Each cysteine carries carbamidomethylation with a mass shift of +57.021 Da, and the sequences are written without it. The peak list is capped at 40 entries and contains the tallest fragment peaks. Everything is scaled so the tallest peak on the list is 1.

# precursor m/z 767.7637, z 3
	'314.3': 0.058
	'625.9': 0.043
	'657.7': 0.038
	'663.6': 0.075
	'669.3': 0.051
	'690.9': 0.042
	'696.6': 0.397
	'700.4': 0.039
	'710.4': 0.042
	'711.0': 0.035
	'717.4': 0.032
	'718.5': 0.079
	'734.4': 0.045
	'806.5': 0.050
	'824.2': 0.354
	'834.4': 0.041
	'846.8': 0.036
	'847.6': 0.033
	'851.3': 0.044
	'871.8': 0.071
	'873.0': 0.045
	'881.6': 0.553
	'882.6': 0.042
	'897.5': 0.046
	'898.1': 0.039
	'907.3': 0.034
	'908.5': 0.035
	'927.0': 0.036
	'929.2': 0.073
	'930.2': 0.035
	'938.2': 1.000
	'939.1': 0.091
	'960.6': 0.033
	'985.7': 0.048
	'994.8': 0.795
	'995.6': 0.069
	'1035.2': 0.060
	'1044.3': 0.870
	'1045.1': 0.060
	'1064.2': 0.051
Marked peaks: {"y5": 669.3, "y6": 806.5, "y11(2+)": 710.4, "y13(2+)": 824.2, "y14(2+)": 881.6, "y15(2+)": 938.2, "y16(2+)": 994.8, "y17(2+)": 1044.3, "y17(3+)": 696.6, "b3": 314.3, "b18(2+)": 1064.2}
First choice: TLVLLDNLNLRETHSLFFR (prob. 0.99)
PTMs: none
Share of listed intensity explained: 75%
Bond coverage: 9 of 18
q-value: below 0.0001
Observed mass: 2300.269 Da

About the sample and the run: Sample source (organism): Bos taurus. Conditions of this sample: material: granulosa cells; setting: small antral follicles 3-6 mm; extract: SDS-PAGE 10 bands, in-gel trypsin digest. Proteolysis was carried out with trypsin. Instrument: LTQ Orbitrap Velos. MS2 resolution: low (0.5 m/z tolerance).